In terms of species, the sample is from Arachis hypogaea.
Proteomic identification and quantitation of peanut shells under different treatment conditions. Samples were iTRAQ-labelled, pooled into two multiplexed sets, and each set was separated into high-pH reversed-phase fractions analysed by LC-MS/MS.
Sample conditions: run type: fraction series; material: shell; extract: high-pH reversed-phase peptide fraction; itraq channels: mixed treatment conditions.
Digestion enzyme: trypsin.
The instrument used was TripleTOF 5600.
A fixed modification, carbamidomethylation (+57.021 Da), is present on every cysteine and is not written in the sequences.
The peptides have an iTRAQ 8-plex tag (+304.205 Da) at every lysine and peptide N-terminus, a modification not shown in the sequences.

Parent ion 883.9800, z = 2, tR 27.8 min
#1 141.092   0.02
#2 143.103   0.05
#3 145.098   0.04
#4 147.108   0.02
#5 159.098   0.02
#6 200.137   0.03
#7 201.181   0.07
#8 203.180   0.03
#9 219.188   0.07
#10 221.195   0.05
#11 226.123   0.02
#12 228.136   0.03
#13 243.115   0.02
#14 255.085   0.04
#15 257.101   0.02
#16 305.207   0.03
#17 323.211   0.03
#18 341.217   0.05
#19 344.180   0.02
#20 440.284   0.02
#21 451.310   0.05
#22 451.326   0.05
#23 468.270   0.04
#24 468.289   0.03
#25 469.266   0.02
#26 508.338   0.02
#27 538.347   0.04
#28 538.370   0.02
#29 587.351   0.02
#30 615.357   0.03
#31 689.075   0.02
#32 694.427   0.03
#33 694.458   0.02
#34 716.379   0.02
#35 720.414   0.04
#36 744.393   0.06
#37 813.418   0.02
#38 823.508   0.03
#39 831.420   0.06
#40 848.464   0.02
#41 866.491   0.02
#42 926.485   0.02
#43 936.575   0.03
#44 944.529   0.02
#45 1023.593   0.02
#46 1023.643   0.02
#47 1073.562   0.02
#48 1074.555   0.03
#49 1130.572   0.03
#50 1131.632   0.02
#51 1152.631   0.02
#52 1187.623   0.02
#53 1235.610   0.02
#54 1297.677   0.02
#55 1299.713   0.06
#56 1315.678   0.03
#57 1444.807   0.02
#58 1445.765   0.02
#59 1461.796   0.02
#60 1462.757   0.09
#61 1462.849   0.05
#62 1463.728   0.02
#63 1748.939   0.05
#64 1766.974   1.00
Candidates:
#1 YFESIDGVTK, probability 99%
Modified residues: only the fixed ones
Calculated mass: 1765.9712 Da
Explained intensity: 49%
Cleavages seen: 5 of 9
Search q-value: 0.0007
Observed mass: 1765.945 Da
Residues the ladder does not order: I5-T9
Peak annotations:
mz,ion
440.284,a1
451.326,y1
468.270,b1
587.351,a2
615.357,b2
716.379,a3
744.393,b3
813.418,b4-H2O
831.420,b4
926.485,b5-H2O
936.575,y6
1023.593,y7
1152.631,y8
1299.713,y9
1766.974,prec